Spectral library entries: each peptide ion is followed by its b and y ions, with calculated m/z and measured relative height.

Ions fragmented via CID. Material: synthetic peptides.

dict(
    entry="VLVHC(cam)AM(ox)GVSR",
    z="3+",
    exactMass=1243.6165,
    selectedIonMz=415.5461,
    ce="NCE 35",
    msms=[(175.119, 15, "y1"), (181.113, 1, "y3²⁺"), (209.624, 5, "y4²⁺"), (213.160, 157, "b2"), (225.147, 1, "b4²⁺"), (262.151, 53, "y2"), (283.142, 29, "y5²⁺"), (305.163, 2, "b5²⁺"), (312.228, 8, "b3"), (318.660, 12, "y6²⁺"), (340.681, 31, "b6²⁺"), (361.219, 21, "y3"), (398.676, 35, "y7²⁺"), (418.241, 1, "y4"), (442.710, 24, "b8²⁺"), (449.287, 9, "b4"), (467.205, 115, "y8²⁺"), (492.244, 21, "b9²⁺"), (516.739, 1000, "y9²⁺"), (535.760, 1, "b10²⁺"), (565.276, 48, "y5"), (573.281, 353, "y10²⁺"), (609.318, 4, "b5"), (636.313, 7, "y6"), (680.355, 28, "b6"), (796.344, 33, "y7"), (827.390, 5, "b7"), (884.412, 7, "b8"), (933.403, 1, "y8")]
)

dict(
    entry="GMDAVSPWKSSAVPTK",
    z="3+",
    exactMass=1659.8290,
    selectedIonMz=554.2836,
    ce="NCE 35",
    msms=[(173.110, 1, "y3²⁺"), (189.069, 46, "b2"), (248.160, 1, "y2"), (258.163, 3, "y5²⁺"), (301.679, 5, "y6²⁺"), (304.096, 30, "b3"), (345.195, 43, "y7²⁺"), (345.213, 43, "y3"), (375.133, 39, "b4"), (409.243, 18, "y8²⁺"), (444.282, 53, "y4"), (474.202, 87, "b5"), (486.734, 21, "b9²⁺"), (502.282, 17, "y9²⁺"), (515.319, 114, "y5"), (530.250, 33, "b10²⁺"), (550.809, 1, "y10²⁺"), (561.234, 16, "b6"), (573.766, 30, "b11²⁺"), (594.325, 149, "y11²⁺"), (602.351, 28, "y6"), (609.285, 47, "b12²⁺"), (643.859, 122, "y12²⁺"), (658.819, 26, "b13²⁺"), (679.377, 147, "y13²⁺"), (689.383, 54, "y7"), (707.345, 10, "b14²⁺"), (736.891, 1000, "y14²⁺"), (757.869, 10, "b15²⁺"), (817.478, 8, "y8"), (844.366, 8, "b8"), (972.461, 3, "b9"), (1059.493, 1, "b10")]
)

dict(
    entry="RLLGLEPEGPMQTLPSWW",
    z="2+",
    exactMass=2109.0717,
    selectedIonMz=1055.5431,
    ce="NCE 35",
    msms=[(383.277, 12, "b3"), (391.176, 57, "y2"), (440.298, 11, "b4"), (478.208, 11, "y3"), (483.274, 2, "b9²⁺"), (531.801, 1, "b10²⁺"), (553.382, 55, "b5"), (575.261, 487, "y4"), (597.321, 3, "b11²⁺"), (661.350, 4, "b12²⁺"), (682.425, 296, "b6"), (688.345, 60, "y5"), (711.874, 8, "b13²⁺"), (768.416, 42, "b14²⁺"), (779.477, 18, "b7"), (789.393, 18, "y6"), (816.943, 30, "b15²⁺"), (860.459, 35, "b16²⁺"), (908.520, 105, "b8"), (917.452, 22, "y7"), (965.541, 55, "b9"), (1048.492, 1, "y8"), (1145.545, 25, "y9"), (1193.635, 42, "b11"), (1202.566, 71, "y10"), (1321.693, 65, "b12"), (1331.609, 6, "y11"), (1422.741, 76, "b13"), (1428.662, 241, "y12"), (1535.825, 1000, "b14"), (1557.704, 37, "y13"), (1632.878, 4, "b15"), (1719.910, 28, "b16"), (1727.810, 22, "y15"), (1840.894, 11, "y16"), (1905.989, 1, "b17")]
)

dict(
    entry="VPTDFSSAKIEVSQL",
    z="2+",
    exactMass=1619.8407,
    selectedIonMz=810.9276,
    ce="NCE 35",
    msms=[(260.160, 51, "y2"), (298.176, 37, "b3"), (347.193, 192, "y3"), (413.203, 126, "b4"), (444.263, 30, "y8²⁺"), (446.261, 73, "y4"), (467.237, 5, "b9²⁺"), (523.779, 18, "b10²⁺"), (531.295, 15, "y10²⁺"), (560.271, 158, "b5"), (575.304, 72, "y5"), (588.301, 57, "b11²⁺"), (604.830, 16, "y11²⁺"), (637.835, 71, "b12²⁺"), (647.304, 98, "b6"), (662.343, 23, "y12²⁺"), (688.388, 190, "y6"), (734.336, 54, "b7"), (745.380, 903, "b14²⁺"), (761.393, 515, "y14²⁺"), (816.483, 115, "y7"), (887.520, 143, "y8"), (933.468, 195, "b9"), (974.552, 281, "y9"), (1046.552, 331, "b10"), (1061.584, 475, "y10"), (1175.594, 512, "b11"), (1208.652, 259, "y11"), (1274.663, 1000, "b12"), (1323.679, 100, "y12"), (1361.695, 327, "b13"), (1424.727, 138, "y13"), (1489.753, 8, "b14"), (1521.780, 5, "y14")]
)

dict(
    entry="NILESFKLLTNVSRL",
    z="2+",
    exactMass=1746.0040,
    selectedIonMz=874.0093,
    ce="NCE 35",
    msms=[(288.203, 27, "y2"), (341.218, 104, "b3"), (375.235, 102, "y3"), (458.285, 7, "y8²⁺"), (470.261, 69, "b4"), (473.274, 2, "b8²⁺"), (474.303, 86, "y4"), (522.332, 34, "y9²⁺"), (557.293, 115, "b5"), (580.340, 1, "b10²⁺"), (588.346, 254, "y5"), (595.866, 24, "y10²⁺"), (637.361, 5, "b11²⁺"), (639.382, 101, "y11²⁺"), (689.394, 690, "y6"), (703.904, 238, "y12²⁺"), (704.361, 238, "b6"), (730.411, 6, "b13²⁺"), (760.446, 764, "y13²⁺"), (802.478, 849, "y7"), (808.462, 398, "b14²⁺"), (816.988, 83, "y14²⁺"), (832.456, 64, "b7"), (915.562, 1000, "y8"), (945.540, 340, "b8"), (1043.657, 572, "y9"), (1058.625, 262, "b9"), (1159.672, 68, "b10"), (1190.726, 311, "y10"), (1273.715, 21, "b11"), (1277.758, 569, "y11"), (1372.783, 64, "b12"), (1406.800, 351, "y12"), (1459.816, 22, "b13"), (1519.884, 175, "y13"), (1615.917, 1, "b14"), (1632.968, 1, "y14")]
)

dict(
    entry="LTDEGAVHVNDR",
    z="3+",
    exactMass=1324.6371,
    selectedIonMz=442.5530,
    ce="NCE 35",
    msms=[(175.119, 27, "y1"), (215.139, 145, "b2"), (252.132, 2, "y4²⁺"), (290.146, 4, "y2"), (320.662, 34, "y5²⁺"), (330.166, 13, "b3"), (370.196, 21, "y6²⁺"), (404.189, 24, "y3"), (412.201, 16, "b8²⁺"), (434.225, 185, "y8²⁺"), (459.209, 11, "b4"), (461.735, 4, "b9²⁺"), (498.746, 141, "y9²⁺"), (503.257, 26, "y4"), (516.230, 8, "b5"), (556.260, 1000, "y10²⁺"), (576.270, 13, "b11²⁺"), (587.267, 7, "b6"), (606.784, 360, "y11²⁺"), (640.316, 40, "y5"), (686.336, 6, "b7"), (739.385, 13, "y6"), (810.422, 1, "y7"), (867.443, 3, "y8")]
)